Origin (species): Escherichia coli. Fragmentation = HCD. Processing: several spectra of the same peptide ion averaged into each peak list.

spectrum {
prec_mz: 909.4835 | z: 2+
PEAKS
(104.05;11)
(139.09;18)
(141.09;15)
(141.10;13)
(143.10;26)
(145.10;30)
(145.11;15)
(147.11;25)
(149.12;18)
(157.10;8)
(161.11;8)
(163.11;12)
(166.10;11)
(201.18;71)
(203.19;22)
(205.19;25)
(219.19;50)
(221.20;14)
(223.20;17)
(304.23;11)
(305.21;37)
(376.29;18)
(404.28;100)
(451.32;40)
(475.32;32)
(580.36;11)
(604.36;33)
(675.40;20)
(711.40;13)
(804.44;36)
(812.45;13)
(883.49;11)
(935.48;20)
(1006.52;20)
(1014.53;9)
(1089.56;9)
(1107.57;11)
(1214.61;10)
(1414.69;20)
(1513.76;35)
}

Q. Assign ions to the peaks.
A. {"y1 +K(itraq8)": 451.32, "y2 +E": 580.36, "y3 +M": 711.40, "y4 +T": 812.45, "y5 +A": 883.49, "y6 +M": 1014.53, "y8 +AE": 1214.61, "y10 +AE": 1414.69, "b1 +(itraq8)-V": 404.28, "b2 +A": 475.32, "b3 +E": 604.36, "b4 +A": 675.40, "b5 +E": 804.44, "b6 +M": 935.48, "b7 +A": 1006.52, "b8 +T": 1107.57, "b8-H2O": 1089.56, "a1": 376.29, "imm(M)": 104.05, "cleaved tag": 305.21}

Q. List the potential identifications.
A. (itraq8)-VAEAEMATMEK(itraq8)
P(correct): 99%
Other candidates: none

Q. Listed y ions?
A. y1, y2, y3, y4, y5, y6, y8 and y10.

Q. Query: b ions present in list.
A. b1, b2, b3, b4, b5, b6, b7 and b8.